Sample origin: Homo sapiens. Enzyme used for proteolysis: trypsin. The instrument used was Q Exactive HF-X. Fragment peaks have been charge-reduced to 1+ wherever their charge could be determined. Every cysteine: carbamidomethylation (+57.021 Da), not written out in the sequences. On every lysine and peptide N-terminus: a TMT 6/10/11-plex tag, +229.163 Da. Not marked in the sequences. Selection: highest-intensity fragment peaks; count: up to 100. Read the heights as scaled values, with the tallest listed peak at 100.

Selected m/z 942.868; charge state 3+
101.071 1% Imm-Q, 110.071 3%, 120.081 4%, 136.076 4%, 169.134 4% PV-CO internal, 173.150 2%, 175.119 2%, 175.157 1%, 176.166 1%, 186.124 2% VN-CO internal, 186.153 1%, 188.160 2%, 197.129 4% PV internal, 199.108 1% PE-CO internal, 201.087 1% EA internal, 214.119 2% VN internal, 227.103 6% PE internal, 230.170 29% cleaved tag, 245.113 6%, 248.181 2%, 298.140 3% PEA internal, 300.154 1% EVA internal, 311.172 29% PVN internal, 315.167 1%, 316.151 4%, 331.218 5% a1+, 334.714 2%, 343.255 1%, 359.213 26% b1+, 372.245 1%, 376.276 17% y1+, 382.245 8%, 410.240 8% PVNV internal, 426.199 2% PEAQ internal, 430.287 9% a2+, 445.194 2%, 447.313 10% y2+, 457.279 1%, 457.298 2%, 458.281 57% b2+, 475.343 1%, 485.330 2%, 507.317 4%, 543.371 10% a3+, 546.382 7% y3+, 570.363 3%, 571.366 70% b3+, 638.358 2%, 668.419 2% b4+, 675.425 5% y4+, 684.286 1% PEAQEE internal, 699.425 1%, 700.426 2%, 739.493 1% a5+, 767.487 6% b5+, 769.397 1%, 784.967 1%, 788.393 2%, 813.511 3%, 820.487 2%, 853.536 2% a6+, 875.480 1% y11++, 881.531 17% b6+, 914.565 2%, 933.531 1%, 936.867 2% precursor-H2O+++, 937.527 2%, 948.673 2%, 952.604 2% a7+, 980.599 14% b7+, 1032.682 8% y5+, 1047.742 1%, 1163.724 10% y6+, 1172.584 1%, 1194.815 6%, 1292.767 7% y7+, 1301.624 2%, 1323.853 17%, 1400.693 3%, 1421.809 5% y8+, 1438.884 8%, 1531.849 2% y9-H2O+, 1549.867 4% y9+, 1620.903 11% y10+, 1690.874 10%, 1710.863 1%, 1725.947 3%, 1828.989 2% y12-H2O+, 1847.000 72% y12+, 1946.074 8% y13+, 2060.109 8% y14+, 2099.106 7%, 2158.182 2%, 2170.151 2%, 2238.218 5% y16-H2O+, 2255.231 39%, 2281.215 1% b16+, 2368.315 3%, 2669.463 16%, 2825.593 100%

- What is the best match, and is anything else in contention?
  EVIPVNVPEAQEEMKEVAK (prob. 0.99)